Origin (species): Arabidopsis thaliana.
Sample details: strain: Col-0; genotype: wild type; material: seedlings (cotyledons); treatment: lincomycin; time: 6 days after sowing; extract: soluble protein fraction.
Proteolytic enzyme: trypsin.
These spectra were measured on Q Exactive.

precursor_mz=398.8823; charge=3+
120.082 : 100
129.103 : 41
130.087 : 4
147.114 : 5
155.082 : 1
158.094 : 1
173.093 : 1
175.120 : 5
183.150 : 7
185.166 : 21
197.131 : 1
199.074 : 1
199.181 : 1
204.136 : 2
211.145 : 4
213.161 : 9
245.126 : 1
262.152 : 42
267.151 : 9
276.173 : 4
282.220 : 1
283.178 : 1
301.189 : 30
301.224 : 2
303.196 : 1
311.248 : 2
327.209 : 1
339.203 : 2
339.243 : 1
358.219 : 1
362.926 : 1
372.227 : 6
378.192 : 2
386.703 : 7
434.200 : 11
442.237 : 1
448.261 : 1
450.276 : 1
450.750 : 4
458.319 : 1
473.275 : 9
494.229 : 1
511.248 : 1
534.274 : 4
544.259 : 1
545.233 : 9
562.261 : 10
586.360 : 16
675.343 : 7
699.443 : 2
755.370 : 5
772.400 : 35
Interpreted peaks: [(175.120, "y1 +R"), (262.152, "y2 +S"), (434.200, "y4 +GD"), (562.261, "y5 +Q"), (675.343, "y6 +L"), (772.400, "y7 +P"), (386.703, "y7²⁺"), (450.750, "y8²⁺ +K"), (158.094, "y1-NH3"), (245.126, "y2-NH3"), (545.233, "y5-NH3"), (755.370, "y7-NH3"), (378.192, "y7-NH3²⁺"), (442.237, "y8-NH3²⁺"), (267.151, "a2"), (183.150, "internal PL-CO"), (211.145, "internal PL"), (276.173, "internal FK"), (339.203, "internal PLQ"), (339.243, "internal KPL"), (120.082, "immonium F")]
Peptide: FFKPLQGDSR
Probability correct: 99%
Modifications: none
Precursor error: +4.8 ppm
Matched intensity: 61%
Measured neutral mass: 1193.625 Da